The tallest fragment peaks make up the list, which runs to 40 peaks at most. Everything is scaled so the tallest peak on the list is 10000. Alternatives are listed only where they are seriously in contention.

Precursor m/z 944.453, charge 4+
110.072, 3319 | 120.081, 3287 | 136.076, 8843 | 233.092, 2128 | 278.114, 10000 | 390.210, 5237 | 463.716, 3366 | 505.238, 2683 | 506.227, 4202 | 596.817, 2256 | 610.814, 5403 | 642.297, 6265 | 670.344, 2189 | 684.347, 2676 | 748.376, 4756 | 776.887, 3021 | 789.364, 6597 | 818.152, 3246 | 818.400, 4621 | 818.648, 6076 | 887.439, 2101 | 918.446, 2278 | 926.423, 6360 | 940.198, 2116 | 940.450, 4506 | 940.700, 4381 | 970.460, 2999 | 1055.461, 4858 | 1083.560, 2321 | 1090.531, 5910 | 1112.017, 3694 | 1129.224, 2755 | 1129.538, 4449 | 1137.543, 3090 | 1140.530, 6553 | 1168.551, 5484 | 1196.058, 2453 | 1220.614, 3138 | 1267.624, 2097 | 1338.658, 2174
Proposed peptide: YNLDPQRPVHFQGPADSFFGYAVLEHFHDNTR, probability 99%
Modified residues: none | Elemental formula: C173H240N48O49 | Explained intensity: 82% | Protein: Integrin alpha-9 (ITGA9, Q13797) | Residues: 30-61 | Organism: Homo sapiens | Precursor neutral mass: 3773.783 Da
Annotation:
b2	278.114
immonium Y	136.076
y6	789.364
y20²⁺	1140.530
y7	926.423
y5	642.297
y28³⁺	1090.531
y9	1168.551
b10²⁺	610.814
y3	390.210
y8	1055.461
b12²⁺	748.376
p-NH3⁴⁺ iso1	940.450
p-NH3⁴⁺ iso2	940.700
b4	506.227
y19²⁺	1112.017
y7²⁺	463.716
immonium H	110.072
immonium F	120.081
b10	1220.614
b20²⁺	1137.543
b13²⁺	776.887
y16²⁺	970.460
y4	505.238
b11²⁺	684.347
b9	1083.560
b16²⁺	918.446
y11	1338.658
p-NH3⁴⁺	940.198
b7	887.439
y10	1267.624

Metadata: Organism(s): Homo sapiens. Method used for fragmentation: HCD.